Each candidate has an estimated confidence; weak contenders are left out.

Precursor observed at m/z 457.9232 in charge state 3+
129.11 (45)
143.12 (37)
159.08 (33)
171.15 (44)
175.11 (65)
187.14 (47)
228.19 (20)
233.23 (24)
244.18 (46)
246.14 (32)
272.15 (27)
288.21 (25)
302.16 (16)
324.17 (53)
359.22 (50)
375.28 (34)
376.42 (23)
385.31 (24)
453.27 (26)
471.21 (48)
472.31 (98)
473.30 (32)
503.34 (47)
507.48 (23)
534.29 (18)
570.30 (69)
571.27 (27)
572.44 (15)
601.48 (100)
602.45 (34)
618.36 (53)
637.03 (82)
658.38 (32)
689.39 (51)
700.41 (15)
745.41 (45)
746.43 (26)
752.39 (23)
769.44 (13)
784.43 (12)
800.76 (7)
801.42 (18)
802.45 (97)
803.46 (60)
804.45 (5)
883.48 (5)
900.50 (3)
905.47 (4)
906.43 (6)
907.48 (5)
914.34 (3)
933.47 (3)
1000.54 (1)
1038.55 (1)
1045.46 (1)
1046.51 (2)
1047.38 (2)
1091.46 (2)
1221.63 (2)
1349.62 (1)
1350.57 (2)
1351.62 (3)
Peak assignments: 175.11 y1 +R; 288.21 y2 +L; 769.44 y6; 385.31 y6++; 900.50 y7 +M; 507.48 y8++ +L; 601.48 y10++ +GM; 637.03 y11++ +A; 171.15 b2 +VA; 228.19 b3 +G; 359.22 b4 +M; 472.31 b5 +L; 302.16 b6++ +M; 700.41 b7 +P; 752.39 y6-NH3; 883.48 y7-NH3; 143.12 a2; 473.30 b5 iso1
Sequence: VAGMLMPLDRLR, very strong
PTMs: none
Precursor error: -3.5 ppm
Backbone bonds with an ion: 9 of 11
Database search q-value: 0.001
Neutral mass: 1370.748 Da
Residues whose order the peaks leave open: L8-R10

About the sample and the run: The analysed material came from Mus musculus. Digestion was done with trypsin. The instrument was Orbitrap Fusion, and the fragmentation method was HCD. Fragment tolerance: 0.5 m/z.